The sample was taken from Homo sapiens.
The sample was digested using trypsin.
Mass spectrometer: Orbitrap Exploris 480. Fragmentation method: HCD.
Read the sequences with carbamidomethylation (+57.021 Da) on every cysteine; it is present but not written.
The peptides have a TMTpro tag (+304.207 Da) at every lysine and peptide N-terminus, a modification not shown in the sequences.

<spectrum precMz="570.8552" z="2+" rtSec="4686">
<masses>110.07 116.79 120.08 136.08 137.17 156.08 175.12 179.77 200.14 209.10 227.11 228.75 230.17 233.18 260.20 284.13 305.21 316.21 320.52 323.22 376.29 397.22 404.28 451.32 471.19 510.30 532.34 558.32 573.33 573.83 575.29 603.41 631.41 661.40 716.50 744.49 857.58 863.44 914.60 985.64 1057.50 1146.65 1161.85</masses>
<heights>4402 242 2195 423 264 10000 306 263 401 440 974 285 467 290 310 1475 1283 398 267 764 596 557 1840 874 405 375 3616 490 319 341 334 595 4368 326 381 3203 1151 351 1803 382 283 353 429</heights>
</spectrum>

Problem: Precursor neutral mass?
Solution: First m/z − 1.00728, then × 2: 1139.696 Da.

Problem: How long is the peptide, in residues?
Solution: The peptide is 8 residues long.

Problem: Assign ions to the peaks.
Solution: 156.08 y1, 227.11 y2, 284.13 y3, 397.22 y4, 510.30 y5, 404.28 b1, 532.34 b2, 631.41 b3, 744.49 b4, 857.58 b5, 914.60 b6, 985.64 b7, 209.10 y2-H2O, 376.29 a1, 603.41 a3, 716.50 a4, 110.07 immonium H, 305.21 cleaved tag

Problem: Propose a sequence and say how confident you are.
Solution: VQVLLGAH
P(correct): 99%

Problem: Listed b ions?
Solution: b1, b2, b3, b4, b5, b6 and b7.